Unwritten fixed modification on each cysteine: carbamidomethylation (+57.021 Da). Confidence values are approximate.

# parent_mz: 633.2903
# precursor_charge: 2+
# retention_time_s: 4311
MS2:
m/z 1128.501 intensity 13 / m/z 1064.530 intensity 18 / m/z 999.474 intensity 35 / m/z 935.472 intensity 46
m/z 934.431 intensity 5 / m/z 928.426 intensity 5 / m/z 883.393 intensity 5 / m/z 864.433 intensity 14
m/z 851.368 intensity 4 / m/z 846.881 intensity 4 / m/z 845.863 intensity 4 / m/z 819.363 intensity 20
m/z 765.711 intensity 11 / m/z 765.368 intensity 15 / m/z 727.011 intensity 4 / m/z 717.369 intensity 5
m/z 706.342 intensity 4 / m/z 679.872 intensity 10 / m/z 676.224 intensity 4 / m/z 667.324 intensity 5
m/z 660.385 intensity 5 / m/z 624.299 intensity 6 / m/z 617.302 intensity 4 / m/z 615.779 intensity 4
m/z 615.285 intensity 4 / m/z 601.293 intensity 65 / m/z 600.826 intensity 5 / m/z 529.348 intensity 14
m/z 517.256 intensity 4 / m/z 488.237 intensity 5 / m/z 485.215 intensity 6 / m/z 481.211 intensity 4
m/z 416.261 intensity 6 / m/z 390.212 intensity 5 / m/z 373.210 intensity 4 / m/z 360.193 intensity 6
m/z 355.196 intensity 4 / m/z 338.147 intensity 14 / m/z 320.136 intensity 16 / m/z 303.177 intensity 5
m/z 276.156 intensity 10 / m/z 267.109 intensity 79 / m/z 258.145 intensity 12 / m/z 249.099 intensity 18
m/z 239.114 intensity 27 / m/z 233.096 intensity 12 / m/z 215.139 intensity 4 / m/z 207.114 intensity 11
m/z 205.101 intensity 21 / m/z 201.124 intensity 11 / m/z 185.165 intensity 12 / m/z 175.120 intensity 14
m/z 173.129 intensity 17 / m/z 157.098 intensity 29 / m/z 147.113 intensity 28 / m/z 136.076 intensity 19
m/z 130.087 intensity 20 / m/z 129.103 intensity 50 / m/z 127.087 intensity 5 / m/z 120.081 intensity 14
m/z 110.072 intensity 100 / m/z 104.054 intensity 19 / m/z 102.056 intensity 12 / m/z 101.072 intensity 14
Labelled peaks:
110.072 → imm H
267.109 → b(2)+
601.293 → prec-CH4SO++
935.472 → y(9)-CH4SO+
999.474 → y(9)+
239.114 → a(2)+
104.054 → imm M
249.099 → b(2)-H2O+
320.136 → b(3)-H2O+
338.147 → b(3)+
864.433 → y(8)-CH4SO+
175.120 → y(1)+
120.081 → imm F
102.056 → imm E
485.215 → b(4)+
717.369 → y(7)-CH4SO+
303.177 → y(3)+
390.212 → y(4)+
617.302 → y(6)-NH3+
Proposed sequence: HEAFM[Oxidation]PFSAGR, 0.99
Elemental formula: C56H80N16O16S | Calculated monoisotopic mass: 1264.5659 Da | Mass error: +0.1 ppm | Cleavages seen: 6 of 10 | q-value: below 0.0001 | Taxon: Mus musculus | Measured neutral mass: 1264.566 Da | Order taken from the database: H1-E2, M5-F7, A9-G10

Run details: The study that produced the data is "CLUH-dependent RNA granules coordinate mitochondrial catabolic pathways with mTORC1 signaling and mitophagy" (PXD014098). Sample organism: Mus musculus. The study asks how the mRNA-binding protein CLUH organises mitochondrial metabolism in liver cells in response to nutrients. Label-free proteomics compared primary hepatocytes from liver-specific Cluh knockout mice and wild-type littermates, under basal glucose-rich medium and after 2 h of HBSS starvation. Experimental condition: material: primary hepatocytes; genotype: liver-specific Cluh knockout. Enzymatic digestion was performed using trypsin. Instrument: Q Exactive; fragmentation: HCD.